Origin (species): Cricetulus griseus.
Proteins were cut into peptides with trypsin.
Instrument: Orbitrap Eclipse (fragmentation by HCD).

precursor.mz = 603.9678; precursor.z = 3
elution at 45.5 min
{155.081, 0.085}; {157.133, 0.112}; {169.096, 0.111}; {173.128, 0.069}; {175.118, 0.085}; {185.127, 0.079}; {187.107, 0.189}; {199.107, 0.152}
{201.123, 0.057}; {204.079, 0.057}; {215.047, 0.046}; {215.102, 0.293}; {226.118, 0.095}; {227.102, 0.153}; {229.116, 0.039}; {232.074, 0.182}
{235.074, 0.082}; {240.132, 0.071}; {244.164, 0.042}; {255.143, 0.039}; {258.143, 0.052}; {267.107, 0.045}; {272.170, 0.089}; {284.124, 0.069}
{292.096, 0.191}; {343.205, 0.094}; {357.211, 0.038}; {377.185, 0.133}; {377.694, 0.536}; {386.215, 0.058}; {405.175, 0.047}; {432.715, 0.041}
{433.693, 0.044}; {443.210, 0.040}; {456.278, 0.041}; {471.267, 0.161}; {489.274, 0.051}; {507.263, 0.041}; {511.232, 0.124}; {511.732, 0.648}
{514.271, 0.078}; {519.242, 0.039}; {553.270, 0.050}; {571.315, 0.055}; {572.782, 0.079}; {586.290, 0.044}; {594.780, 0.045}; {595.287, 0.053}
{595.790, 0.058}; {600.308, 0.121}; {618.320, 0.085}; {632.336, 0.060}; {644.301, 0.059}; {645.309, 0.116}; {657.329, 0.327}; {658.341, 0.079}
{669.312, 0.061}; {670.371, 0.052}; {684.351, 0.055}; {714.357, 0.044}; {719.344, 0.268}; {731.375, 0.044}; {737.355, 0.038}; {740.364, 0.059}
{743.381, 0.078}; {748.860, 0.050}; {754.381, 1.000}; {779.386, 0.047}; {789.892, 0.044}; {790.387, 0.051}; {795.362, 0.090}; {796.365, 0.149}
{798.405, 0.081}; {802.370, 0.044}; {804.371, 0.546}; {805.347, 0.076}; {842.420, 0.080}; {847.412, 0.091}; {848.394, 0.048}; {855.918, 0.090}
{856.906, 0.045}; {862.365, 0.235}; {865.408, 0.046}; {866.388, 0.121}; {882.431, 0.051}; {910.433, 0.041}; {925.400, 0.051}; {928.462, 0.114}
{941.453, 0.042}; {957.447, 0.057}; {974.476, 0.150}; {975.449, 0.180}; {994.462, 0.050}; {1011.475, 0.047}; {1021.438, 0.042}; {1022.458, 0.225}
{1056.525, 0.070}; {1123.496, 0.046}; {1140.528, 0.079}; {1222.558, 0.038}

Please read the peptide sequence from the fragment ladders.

Precursor at m/z 603.9678 and 3+, hence neutral mass 1808.882 Da.

y series read C-terminus first; origin at water plus a proton (19.018):
y1 175.118: +156.100 = R
y2 272.170: +97.052 = P
y3 343.205: +71.035 = A
y4 471.267: +128.062 = Q
y5 600.308: +129.041 = E
y6 657.329: +57.021 = G
y7 754.381: +97.052 = P
y8 882.431: +128.050 = Q
y9 1011.475: +129.044 = E
y10 1140.528: +129.053 = E
From the last y ion up to MH+: 669.36 = a stretch that the mass alone does not identify

Beginning at a proton (1.007), read the b ions from the N-terminus:
b2 215.102: +214.095 = maybe D + V; order not shown
b4 443.210: +228.108 = maybe D + L/I, or E + V, or M + P; order not shown
b5 571.315: +128.105 = K
b6 670.371: +99.056 = V
b8 928.462: +258.091 = possibly E + E
b9 1056.525: +128.063 = Q

Combined: [gap 214.095][gap 228.108]KVEEQPGEQAPR. These steps give only the mass of each gap.

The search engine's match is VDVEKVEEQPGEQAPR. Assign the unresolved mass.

VD weighs 214.095, for the gap of 214.095.
VE weighs 228.111, for the gap of 228.108.
Peptide mass: 1808.890 Da (calculated).

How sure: very strong, 99%
Interpreted peaks:
175.118 → y1
187.107 → a2
215.102 → b2
255.143 → y2-NH3
272.170 → y2
284.124 → internal PGE
343.205 → y3
357.211 → internal VEK
377.694 → y7^2
432.715 → y8-H2O^2
443.210 → b4
456.278 → internal VEKV
471.267 → y4
571.315 → b5
600.308 → y5
657.329 → y6
670.371 → b6
684.351 → y12^2
737.355 → y7-NH3
740.364 → y13-NH3^2
748.860 → y13^2
754.381 → y7
789.892 → y14-NH3^2
790.387 → y14-NH3^2+i
798.405 → y14^2
847.412 → y15-NH3^2
855.918 → y15^2
865.408 → y8-NH3
882.431 → y8
928.462 → b8
994.462 → y9-NH3
1011.475 → y9
1056.525 → b9
1123.496 → y10-NH3
1140.528 → y10
1222.558 → y11-NH3
Probable co-eluting peptide: AC(+57.02)LGC(+57.02)MGAGPGR, 2+, precursor 603.76. Ions: b2 232.074, y4 386.215, y6 514.271, y7 645.309, y8 805.347, y9 862.365, y10 975.449